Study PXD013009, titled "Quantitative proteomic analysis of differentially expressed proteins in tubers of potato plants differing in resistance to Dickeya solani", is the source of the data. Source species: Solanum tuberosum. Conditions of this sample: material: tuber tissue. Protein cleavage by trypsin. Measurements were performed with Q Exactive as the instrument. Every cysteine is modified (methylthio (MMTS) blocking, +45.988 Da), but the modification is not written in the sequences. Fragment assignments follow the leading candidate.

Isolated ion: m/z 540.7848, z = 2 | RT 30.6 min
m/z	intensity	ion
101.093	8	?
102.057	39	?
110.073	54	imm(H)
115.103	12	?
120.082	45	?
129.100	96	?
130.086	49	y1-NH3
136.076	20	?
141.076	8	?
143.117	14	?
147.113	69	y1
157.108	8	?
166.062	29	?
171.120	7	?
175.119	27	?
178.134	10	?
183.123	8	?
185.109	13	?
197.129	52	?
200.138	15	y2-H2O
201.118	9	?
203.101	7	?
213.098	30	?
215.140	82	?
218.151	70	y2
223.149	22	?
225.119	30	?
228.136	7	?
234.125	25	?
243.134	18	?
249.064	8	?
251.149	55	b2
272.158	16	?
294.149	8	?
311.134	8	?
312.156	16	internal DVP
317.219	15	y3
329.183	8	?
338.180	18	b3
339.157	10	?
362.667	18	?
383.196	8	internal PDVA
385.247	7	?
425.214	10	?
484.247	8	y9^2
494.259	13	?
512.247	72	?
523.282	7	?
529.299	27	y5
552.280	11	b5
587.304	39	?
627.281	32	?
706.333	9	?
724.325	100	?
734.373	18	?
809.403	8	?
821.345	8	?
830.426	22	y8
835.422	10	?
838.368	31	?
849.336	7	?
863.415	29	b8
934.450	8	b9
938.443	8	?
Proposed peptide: LHSDVPDVAK
ID confidence: probable, 90%
Formula: C47H77N13O16
Error: -5.6 ppm
Another precursor seems to contribute: ELNPDSSYR/2 at m/z 540.75, with y1 = 175.119, b2 = 243.134, y3 = 425.214, y4 = 512.247, y6 = 724.325, y7 = 838.368